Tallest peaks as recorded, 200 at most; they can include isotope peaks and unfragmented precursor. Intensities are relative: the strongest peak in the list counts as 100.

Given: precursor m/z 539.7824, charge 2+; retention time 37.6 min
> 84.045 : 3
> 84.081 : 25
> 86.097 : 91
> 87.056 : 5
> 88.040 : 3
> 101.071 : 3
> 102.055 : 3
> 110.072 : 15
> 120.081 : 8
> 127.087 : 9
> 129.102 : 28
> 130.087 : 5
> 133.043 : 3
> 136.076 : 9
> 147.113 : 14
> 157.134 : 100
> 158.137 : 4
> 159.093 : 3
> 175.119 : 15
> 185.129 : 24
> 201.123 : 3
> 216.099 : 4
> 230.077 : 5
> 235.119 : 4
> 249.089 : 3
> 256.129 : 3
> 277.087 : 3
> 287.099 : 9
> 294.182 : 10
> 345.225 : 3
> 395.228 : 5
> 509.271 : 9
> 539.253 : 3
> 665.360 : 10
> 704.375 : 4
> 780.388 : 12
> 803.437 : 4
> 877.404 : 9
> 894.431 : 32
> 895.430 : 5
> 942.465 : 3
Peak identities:
ion	m/z
Imm-K-17	84.081
Imm-L/I	86.097
Imm-N	87.056
Imm-D	88.040
Imm-F	120.081
y1-18	129.102
y1-17	130.087
y1	147.113
a2	157.134
a2 iso1	158.137
b2	185.129
int. NT	216.099
int. ND	230.077
int. NDG	287.099
y2	294.182
y3	395.228
y4	509.271
y6	665.360
y7	780.388
y8-17	877.404
y8	894.431
y8 iso1	895.430
Call: AINDGVNTFK [99%]
Modified residues: none
Chemical formula: C47H75N13O16
Monoisotopic mass: 1077.5455 Da
Explained intensity: 81%
Bonds covered: 7 of 9
From protein: T-complex protein 1 subunit theta (DPMN_046421, A0A9D4I0I3)
Residues: 337-346
Observed mass: 1077.550 Da
Residues whose order the peaks leave open: A1-I2, G5-V6

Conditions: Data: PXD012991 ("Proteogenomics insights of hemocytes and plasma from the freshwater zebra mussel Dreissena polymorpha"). The sample was taken from Dreissena polymorpha. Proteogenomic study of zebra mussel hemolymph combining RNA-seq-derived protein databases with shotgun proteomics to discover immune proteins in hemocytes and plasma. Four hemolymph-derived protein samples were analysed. Proteolysis: trypsin. Mass spectrometer used: Q Exactive.